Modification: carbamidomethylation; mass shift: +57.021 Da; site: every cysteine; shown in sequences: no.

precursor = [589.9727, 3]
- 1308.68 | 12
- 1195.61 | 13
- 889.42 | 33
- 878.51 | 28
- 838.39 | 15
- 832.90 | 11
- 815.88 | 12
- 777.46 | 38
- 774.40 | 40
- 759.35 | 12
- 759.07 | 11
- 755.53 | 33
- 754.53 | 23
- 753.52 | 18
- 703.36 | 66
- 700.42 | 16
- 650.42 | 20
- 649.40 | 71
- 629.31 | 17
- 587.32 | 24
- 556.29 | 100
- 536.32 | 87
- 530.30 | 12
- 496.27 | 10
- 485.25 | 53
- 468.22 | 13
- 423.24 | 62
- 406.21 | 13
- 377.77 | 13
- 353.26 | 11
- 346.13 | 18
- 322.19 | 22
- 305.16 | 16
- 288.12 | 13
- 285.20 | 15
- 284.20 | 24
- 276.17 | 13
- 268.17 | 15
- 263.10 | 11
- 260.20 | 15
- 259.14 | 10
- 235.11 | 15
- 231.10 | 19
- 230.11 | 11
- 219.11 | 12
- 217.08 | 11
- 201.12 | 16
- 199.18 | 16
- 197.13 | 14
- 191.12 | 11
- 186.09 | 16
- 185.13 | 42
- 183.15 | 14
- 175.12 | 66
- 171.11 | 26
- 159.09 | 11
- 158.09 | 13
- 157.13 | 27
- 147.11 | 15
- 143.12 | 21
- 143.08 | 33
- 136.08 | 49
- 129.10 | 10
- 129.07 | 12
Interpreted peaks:
175.12 → y1
276.17 → y2
423.24 → y3
536.32 → y4
649.40 → y5
777.46 → y6
878.51 → y7
1195.61 → y10
143.08 → b2
759.35 → b8
158.09 → y1-NH3
259.14 → y2-NH3
406.21 → y3-NH3
496.27 → y8-H2O++
288.12 → AES internal
Call: AAESTLADMTQLIFTR, 99%
Modifications: none
Formula: C76H126N20O26S
Matched intensity: 31%
Bonds covered: 10 of 15
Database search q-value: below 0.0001

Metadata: Digestion enzyme: trypsin. Precursor fragmentation: HCD.